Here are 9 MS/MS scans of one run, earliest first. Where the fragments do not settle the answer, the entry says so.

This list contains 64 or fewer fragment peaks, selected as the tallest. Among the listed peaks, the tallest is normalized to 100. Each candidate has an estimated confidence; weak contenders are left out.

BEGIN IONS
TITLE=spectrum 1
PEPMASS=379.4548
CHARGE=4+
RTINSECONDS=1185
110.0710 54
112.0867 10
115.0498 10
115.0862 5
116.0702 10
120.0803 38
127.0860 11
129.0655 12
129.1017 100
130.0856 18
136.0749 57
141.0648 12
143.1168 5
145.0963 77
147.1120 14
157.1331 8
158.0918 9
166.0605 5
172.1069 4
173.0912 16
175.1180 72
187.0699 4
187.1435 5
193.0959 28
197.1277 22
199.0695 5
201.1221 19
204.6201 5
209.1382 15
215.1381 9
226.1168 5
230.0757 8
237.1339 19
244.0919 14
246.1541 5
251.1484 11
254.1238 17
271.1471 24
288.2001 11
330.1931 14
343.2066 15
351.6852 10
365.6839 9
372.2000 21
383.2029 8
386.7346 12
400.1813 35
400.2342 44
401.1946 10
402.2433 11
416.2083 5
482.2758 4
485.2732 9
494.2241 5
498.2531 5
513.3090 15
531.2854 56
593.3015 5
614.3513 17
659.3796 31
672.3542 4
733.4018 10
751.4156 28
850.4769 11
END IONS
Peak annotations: [(175.12, "y1"), (288.20, "y2"), (402.24, "y3"), (531.29, "y4"), (659.38, "y5"), (330.19, "y5++"), (386.73, "y6++"), (271.15, "b2"), (158.09, "y1-NH3"), (254.12, "b2-NH3"), (372.20, "a3"), (112.09, "imm R-NH3")]
Potential peptides:
1. NREIN(deam)DLKENIR (prob. 85%)
2. anything else (prob. 15%)

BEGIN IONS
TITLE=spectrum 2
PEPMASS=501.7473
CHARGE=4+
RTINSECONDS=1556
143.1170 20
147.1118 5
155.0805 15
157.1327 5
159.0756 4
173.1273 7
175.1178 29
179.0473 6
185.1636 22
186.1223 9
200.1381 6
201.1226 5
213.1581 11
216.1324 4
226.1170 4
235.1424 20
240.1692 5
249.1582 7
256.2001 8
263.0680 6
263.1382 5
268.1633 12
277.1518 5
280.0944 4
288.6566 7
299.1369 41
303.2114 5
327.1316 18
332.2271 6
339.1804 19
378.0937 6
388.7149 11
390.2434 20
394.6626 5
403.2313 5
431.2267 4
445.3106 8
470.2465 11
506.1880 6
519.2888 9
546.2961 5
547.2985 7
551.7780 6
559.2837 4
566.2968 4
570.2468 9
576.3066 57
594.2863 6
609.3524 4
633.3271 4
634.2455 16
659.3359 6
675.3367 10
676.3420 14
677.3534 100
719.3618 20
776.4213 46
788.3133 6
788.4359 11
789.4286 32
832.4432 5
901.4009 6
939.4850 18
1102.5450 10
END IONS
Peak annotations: [(175.12, "y1"), (303.21, "y2"), (390.24, "y3"), (519.29, "y4"), (576.31, "y5"), (288.66, "y5++"), (677.35, "y6"), (339.18, "y6++"), (776.42, "y7"), (388.71, "y7++"), (939.49, "y8"), (470.25, "y8++"), (1102.55, "y9"), (551.78, "y9++"), (263.07, "b2"), (378.09, "b3"), (506.19, "b4"), (634.25, "b5"), (788.31, "b7"), (394.66, "b7++"), (901.40, "b8"), (559.28, "y5-NH3"), (570.25, "b5-CH4SO"), (155.08, "int(PG)"), (159.08, "int(TG)"), (173.13, "int(VT-CO)"), (201.12, "int(VT)"), (216.13, "int(SK)"), (226.12, "int(QP)"), (235.14, "int(YV-CO)"), (249.16, "int(IY-CO)"), (263.14, "int(YV)"), (268.16, "int(PGI)"), (277.15, "int(IY)"), (299.14, "int(YY-CO)"), (327.13, "int(YY)"), (431.23, "int(PGIY)"), (594.29, "int(PGIYY)")]
Potential peptides:
1. M(ox)DDKQPGIYYVTGESKR with an M+1 precursor (prob. 99%)

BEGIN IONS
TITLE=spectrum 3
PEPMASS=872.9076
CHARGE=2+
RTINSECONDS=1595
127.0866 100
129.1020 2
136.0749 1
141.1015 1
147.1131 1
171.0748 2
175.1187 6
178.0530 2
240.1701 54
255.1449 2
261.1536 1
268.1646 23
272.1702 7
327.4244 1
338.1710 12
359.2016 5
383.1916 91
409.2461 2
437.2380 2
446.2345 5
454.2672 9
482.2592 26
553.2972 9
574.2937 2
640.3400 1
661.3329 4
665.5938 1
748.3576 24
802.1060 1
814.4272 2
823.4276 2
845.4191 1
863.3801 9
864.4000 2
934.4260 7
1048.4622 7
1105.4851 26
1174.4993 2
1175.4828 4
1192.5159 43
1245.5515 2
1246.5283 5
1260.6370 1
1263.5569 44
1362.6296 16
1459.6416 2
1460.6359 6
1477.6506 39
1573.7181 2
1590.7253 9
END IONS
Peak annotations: [(175.12, "y1"), (272.17, "y2"), (359.20, "y3"), (446.23, "y4"), (574.29, "y5"), (661.33, "y6"), (748.36, "y7"), (863.38, "y8"), (934.43, "y9"), (1048.46, "y10"), (1105.49, "y11"), (1192.52, "y12"), (1263.56, "y13"), (1362.63, "y14"), (1477.65, "y15"), (1590.73, "y16"), (268.16, "b2"), (383.19, "b3"), (482.26, "b4"), (553.30, "b5"), (255.14, "y2-NH3"), (1174.50, "y12-H2O"), (1175.48, "y12-NH3"), (1245.55, "y13-H2O"), (1246.53, "y13-NH3"), (1459.64, "y15-H2O"), (1460.64, "y15-NH3"), (1573.72, "y16-NH3"), (127.09, "a1"), (240.17, "a2"), (454.27, "a4"), (864.40, "parent-NH3++")]
Potential peptides:
1. (cam)-PLDVASGNADSSQSSPR (prob. 70%)
2. anything else (prob. 30%)

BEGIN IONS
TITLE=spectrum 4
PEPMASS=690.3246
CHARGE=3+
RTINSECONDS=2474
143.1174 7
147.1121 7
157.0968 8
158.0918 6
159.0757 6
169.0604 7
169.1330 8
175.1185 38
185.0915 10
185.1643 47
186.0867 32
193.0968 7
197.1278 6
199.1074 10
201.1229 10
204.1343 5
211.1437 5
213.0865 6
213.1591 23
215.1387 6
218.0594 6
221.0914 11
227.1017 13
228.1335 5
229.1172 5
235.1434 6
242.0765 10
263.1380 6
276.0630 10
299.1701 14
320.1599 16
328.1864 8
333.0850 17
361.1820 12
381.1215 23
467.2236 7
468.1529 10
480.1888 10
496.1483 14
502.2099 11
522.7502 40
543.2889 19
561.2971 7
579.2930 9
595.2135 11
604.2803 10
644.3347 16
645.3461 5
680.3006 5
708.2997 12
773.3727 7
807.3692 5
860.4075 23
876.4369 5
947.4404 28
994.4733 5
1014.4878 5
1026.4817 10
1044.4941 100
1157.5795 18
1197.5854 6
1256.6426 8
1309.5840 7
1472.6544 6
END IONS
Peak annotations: [(175.12, "y1"), (467.22, "y3"), (604.28, "y4"), (994.47, "y7"), (1309.58, "y10"), (1472.65, "y11"), (186.09, "b2"), (299.17, "b3"), (169.06, "b2-NH3"), (158.09, "a2")]
Potential peptides:
1. ANIAPEYGEENYLHYER with an M+1 precursor (prob. 90%)

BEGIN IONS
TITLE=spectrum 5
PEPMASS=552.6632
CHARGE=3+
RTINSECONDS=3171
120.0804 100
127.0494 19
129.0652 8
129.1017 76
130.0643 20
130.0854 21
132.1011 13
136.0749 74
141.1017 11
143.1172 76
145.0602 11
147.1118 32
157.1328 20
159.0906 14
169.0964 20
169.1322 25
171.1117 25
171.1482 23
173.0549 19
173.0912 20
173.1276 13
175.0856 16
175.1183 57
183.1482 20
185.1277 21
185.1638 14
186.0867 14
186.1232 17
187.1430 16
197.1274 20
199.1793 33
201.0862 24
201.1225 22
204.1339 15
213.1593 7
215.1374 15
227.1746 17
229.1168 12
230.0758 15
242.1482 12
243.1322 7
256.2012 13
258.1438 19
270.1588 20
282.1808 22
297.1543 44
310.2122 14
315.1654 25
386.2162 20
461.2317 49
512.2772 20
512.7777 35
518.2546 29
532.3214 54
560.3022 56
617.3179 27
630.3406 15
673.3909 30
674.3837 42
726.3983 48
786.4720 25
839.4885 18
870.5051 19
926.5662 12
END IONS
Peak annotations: [(147.11, "y1"), (461.23, "y4"), (560.30, "y5"), (673.39, "y6"), (786.47, "y7"), (171.11, "b1"), (674.38, "b5"), (386.22, "b6++"), (870.51, "b7"), (129.10, "y1-H2O"), (130.09, "y1-NH3"), (258.14, "y2-H2O"), (282.18, "b2-NH3"), (141.10, "b2-H2O++"), (143.12, "a1"), (310.21, "int(PVL)"), (120.08, "imm F")]
Potential peptides:
1. (cam)-LKVFEPVLIVGQEK (prob. 80%)
2. anything else (prob. 20%)

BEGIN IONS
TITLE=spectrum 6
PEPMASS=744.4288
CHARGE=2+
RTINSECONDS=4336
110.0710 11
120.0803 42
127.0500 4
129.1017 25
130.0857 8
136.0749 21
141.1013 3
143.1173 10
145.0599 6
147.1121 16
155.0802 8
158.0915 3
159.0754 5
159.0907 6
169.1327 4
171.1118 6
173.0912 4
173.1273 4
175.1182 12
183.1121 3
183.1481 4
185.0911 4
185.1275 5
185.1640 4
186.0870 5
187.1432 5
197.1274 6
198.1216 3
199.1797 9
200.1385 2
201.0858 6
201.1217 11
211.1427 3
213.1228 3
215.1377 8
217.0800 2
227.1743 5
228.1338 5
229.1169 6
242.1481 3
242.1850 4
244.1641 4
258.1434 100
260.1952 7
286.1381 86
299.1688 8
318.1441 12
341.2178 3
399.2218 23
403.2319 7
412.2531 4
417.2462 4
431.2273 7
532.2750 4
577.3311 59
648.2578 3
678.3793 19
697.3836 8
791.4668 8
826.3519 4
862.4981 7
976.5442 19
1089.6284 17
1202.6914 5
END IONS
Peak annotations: [(147.11, "y1"), (260.20, "y2"), (577.33, "y5"), (678.38, "y6"), (791.47, "y7"), (862.50, "y8"), (976.54, "y9"), (1089.63, "y10"), (286.14, "b2"), (399.22, "b3"), (697.38, "b6"), (129.10, "y1-H2O"), (130.09, "y1-NH3"), (242.19, "y2-H2O"), (145.06, "a1"), (258.14, "a2"), (155.08, "int(PG)"), (158.09, "int(NA-CO)"), (185.13, "int(AI)"), (186.09, "int(NA)"), (187.14, "int(IT-CO)"), (197.13, "int(IT-H2O)"), (199.18, "int(LI-CO)"), (200.14, "int(IN-CO)"), (215.14, "int(IT)"), (227.17, "int(LI)"), (228.13, "int(IN)"), (299.17, "int(INA)"), (318.14, "int(PGY)"), (341.22, "int(IIN)"), (412.25, "int(IINA)"), (431.23, "int(PGYI)"), (136.07, "imm Y")]
Potential peptides:
1. (cam)-DLIINAITPGYIK (prob. 45%)
2. D(cam)LIINAITPGYIK (prob. 25%)
3. anything else (prob. 30%)
Localization is not certain.

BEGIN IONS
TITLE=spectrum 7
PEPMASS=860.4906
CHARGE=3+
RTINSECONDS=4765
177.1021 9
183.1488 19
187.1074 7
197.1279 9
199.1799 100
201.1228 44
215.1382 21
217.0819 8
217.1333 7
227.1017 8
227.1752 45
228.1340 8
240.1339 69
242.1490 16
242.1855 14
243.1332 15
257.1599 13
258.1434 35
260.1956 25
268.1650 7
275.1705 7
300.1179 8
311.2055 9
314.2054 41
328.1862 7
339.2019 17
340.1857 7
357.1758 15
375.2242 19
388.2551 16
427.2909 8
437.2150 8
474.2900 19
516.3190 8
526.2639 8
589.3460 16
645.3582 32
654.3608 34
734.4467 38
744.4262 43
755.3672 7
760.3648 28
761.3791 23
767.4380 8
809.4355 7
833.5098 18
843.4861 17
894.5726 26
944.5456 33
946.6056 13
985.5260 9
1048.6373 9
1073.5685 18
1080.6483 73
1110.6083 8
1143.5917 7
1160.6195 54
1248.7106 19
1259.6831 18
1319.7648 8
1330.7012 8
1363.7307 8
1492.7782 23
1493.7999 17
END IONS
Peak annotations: [(275.17, "y2"), (388.26, "y3"), (516.32, "y4"), (645.36, "y5"), (744.43, "y6"), (843.49, "y7"), (944.55, "y8"), (1073.57, "y9"), (1160.62, "y10"), (1259.68, "y11"), (1330.70, "y12"), (201.12, "b2"), (314.21, "b3"), (427.29, "b4"), (894.57, "b8"), (1080.65, "b9"), (589.35, "b10++"), (1248.71, "b11"), (1319.76, "b12"), (257.16, "y2-H2O"), (258.14, "y2-NH3"), (1143.59, "y10-NH3"), (809.44, "b15-NH3++"), (187.11, "int(VS)"), (199.18, "int(LL-CO)"), (215.14, "int(EL-CO)"), (217.08, "int(SE)"), (227.10, "int(PE)"), (227.18, "int(LL)"), (240.13, "int(PAA)"), (242.15, "int(QL)"), (242.19, "int(LK)"), (243.13, "int(EL)"), (328.19, "int(VVE)"), (339.20, "int(PAAV)"), (340.19, "int(PEL)"), (357.18, "int(VEQ)"), (526.26, "int(PELW)")]
Potential peptides:
1. SLLLKPELWPAAVSETVVEQLQK with an M+1 precursor (prob. 99%)

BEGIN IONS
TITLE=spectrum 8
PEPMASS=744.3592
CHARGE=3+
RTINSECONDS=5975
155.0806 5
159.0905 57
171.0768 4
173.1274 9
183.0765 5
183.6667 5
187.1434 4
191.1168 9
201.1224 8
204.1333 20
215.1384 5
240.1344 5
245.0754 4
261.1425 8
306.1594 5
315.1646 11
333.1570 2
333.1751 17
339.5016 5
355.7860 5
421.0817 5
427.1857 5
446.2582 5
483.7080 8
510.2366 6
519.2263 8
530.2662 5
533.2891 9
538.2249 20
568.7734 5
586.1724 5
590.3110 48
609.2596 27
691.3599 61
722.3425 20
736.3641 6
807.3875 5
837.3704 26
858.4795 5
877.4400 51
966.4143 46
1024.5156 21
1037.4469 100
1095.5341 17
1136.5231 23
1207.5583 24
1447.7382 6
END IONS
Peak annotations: [(204.13, "y2"), (333.18, "y3"), (446.26, "y4"), (533.29, "y5"), (590.31, "y6"), (691.36, "y7"), (877.44, "y8"), (1024.52, "y9"), (1095.53, "y10"), (538.22, "b5"), (609.26, "b6"), (722.34, "b7"), (837.37, "b8"), (966.41, "b9"), (483.71, "b9++"), (1037.45, "b10"), (519.23, "b10++"), (1136.52, "b11"), (1207.56, "b12"), (315.16, "y3-H2O"), (173.13, "int(SL-CO)"), (201.12, "int(SL)"), (245.08, "int(DE)"), (159.09, "imm W")]
Potential peptides:
1. DDAVHALDEAVAFWTGSLEGK (prob. 99%)

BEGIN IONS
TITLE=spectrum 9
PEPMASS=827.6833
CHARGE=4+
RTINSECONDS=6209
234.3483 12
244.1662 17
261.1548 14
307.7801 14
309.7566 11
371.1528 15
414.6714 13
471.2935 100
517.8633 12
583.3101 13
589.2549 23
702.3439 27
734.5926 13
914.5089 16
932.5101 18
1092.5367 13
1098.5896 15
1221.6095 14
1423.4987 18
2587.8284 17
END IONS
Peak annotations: [(261.15, "y2"), (471.29, "y4"), (932.51, "y9"), (1092.54, "y10"), (583.31, "b6"), (914.51, "b9"), (371.15, "int(PASD)")]
Potential peptides:
1. VIPASDFAIPLFGPIFC(cam)GAIAGC(cam)GGSFLPLNK with an M+1 precursor (prob. 60%)
2. anything else (prob. 40%)

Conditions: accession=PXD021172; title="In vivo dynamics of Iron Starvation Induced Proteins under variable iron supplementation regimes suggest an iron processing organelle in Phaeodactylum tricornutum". Organism: Phaeodactylum tricornutum. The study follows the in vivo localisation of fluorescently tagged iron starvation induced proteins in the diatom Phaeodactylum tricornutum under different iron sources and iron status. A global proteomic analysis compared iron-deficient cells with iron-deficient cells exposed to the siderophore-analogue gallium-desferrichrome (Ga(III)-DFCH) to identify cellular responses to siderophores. Peptides were produced with trypsin as the protease. The instrument was Q Exactive Plus.